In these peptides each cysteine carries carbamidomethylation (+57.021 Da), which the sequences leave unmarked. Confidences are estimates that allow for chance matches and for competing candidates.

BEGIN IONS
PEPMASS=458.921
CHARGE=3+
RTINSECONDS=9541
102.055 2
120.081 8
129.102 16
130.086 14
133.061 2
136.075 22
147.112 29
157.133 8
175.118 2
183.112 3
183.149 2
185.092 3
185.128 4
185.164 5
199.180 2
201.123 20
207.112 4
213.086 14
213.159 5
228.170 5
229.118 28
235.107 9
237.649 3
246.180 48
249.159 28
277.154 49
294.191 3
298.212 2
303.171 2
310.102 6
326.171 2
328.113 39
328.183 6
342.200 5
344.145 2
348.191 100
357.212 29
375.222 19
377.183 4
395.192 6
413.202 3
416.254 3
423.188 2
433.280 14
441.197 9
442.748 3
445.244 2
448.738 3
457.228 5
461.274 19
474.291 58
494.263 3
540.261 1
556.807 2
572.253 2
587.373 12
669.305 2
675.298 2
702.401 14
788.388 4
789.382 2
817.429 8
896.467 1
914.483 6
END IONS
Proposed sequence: IYALPDDLVEVK, probability 99%
Modified residues: none
Elemental formula: C64H103N13O20
Backbone bonds with an ion: 10 of 11
From protein: Plastin-1 (PLS1, Q14651)
Species: Homo sapiens
Precursor neutral mass: 1373.741 Da
Peak assignments:
| m/z | ion |
|---|---|
| 102.055 | imm. E |
| 129.102 | y1-H2O |
| 130.086 | y1-NH3 |
| 136.075 | imm. Y |
| 147.112 | y1 |
| 157.133 | int. AL-CO |
| 185.092 | int. PD-CO |
| 185.128 | int. AL |
| 185.164 | int. LV-CO |
| 201.123 | int. DL-CO |
| 207.112 | int. YA-CO |
| 213.086 | int. PD |
| 213.159 | int. LV |
| 228.170 | y2-H2O |
| 229.118 | int. DL |
| 235.107 | int. YA |
| 237.649 | y4++ |
| 246.180 | y2 |
| 249.159 | a2 |
| 277.154 | b2 |
| 294.191 | y5++ |
| 326.171 | int. LPD |
| 328.113 | int. PDD |
| 328.183 | int. DLV |
| 342.200 | int. LVE |
| 344.145 | int. DDL |
| 348.191 | b3 |
| 357.212 | y3-H2O |
| 375.222 | y3 |
| 433.280 | a4 |
| 441.197 | int. LPDD |
| 445.244 | int. YALP |
| 448.738 | y8-H2O++ |
| 457.228 | int. DLVE |
| 461.274 | b4 |
| 474.291 | y4 |
| 540.261 | int. PDDLV |
| 587.373 | y5 |
| 669.305 | int. PDDLVE |
| 702.401 | y6 |
| 817.429 | y7 |
| 896.467 | y8-H2O |
| 914.483 | y8 |

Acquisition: Sample source (organism): Homo sapiens. Conditions of this sample: material: colorectal tissue, microdissected cells (FFPE); clinical group: adenoma. Digestion was done with trypsin. How were the ions fragmented? By HCD.